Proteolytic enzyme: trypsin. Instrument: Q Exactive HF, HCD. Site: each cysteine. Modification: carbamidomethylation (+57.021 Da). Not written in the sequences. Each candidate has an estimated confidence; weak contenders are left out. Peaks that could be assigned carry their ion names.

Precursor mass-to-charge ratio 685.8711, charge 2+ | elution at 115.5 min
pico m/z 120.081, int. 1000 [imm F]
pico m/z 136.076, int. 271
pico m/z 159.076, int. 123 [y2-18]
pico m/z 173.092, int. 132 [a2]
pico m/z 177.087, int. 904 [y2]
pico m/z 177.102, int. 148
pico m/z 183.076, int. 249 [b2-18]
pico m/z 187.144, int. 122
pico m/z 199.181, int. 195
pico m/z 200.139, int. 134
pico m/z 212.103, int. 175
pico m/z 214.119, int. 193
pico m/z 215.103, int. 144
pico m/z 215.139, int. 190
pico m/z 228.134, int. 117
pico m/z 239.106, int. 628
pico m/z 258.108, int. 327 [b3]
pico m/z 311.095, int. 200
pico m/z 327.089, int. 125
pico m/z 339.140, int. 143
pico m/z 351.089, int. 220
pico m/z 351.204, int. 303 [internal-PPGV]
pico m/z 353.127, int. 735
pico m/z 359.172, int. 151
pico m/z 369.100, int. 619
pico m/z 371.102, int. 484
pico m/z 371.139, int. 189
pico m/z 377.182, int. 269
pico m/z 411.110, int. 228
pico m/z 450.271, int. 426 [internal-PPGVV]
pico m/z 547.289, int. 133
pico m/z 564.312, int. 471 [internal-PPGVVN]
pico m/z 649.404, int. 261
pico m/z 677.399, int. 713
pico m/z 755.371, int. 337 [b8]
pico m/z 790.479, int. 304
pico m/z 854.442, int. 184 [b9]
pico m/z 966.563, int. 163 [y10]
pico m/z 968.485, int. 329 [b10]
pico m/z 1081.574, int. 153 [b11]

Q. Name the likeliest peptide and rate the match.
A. EAGFPPGVVNIITG (prob. 99%)

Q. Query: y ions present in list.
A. y2 and y10.